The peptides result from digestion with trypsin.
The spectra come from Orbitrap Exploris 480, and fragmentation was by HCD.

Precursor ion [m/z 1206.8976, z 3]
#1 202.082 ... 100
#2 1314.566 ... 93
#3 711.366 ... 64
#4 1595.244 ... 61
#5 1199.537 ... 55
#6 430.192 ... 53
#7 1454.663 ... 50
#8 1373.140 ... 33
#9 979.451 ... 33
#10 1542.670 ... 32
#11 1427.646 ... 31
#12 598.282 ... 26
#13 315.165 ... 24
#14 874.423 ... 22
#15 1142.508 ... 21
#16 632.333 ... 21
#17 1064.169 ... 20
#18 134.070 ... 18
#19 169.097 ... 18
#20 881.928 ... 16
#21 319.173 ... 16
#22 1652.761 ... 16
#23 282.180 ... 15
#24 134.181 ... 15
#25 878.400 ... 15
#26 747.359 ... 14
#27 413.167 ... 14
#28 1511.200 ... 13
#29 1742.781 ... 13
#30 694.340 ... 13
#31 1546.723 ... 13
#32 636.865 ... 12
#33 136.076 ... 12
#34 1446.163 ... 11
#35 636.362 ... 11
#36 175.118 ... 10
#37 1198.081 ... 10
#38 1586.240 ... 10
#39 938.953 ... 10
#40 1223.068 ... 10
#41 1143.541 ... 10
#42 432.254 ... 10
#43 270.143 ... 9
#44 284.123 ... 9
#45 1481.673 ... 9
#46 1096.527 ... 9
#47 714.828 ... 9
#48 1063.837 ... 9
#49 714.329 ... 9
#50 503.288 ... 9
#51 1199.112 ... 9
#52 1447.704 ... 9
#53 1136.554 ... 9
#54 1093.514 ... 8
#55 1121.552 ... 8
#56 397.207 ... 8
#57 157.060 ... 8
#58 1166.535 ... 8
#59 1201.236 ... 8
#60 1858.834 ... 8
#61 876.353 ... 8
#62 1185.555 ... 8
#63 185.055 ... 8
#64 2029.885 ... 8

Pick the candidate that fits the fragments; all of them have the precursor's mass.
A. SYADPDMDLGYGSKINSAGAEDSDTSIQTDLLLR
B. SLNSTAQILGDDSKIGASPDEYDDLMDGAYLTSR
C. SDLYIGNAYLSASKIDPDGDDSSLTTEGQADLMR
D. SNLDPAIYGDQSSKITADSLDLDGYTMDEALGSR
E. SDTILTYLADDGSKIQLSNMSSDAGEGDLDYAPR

Option D, SNLDPAIYGDQSSKITADSLDLDGYTMDEALGSR.

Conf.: 99%
Matched peaks: {"b2": 202.08, "y12": 1314.57, "b7": 711.37, "y30^2": 1595.24, "y11": 1199.54, "b4": 430.19, "y27^2": 1454.66, "y26^2": 1373.14, "y9": 979.45, "y14": 1542.67, "y13": 1427.65, "b6": 598.28, "b3": 315.17, "b8": 874.42, "y10": 1142.51, "y6": 632.33, "internal PA": 169.10, "y3": 319.17, "y31^2": 1652.76, "internal PAI": 282.18, "y8": 878.40, "y7": 747.36, "b4-17": 413.17, "y28^2": 1511.20, "y16": 1742.78, "b7-17": 694.34, "y29^2": 1546.72, "Imm-Y": 136.08, "y27-17^2": 1446.16, "y1": 175.12, "y30-18^2": 1586.24, "b18^2": 938.95, "y23^2": 1223.07, "y4": 432.25, "internal DPA": 284.12, "b21^2": 1096.53, "y13^2+i": 714.83, "y13^2": 714.33, "y5": 503.29, "internal LDPA": 397.21, "prec-17^3": 1201.24, "b2-17": 185.06, "y19": 2029.89}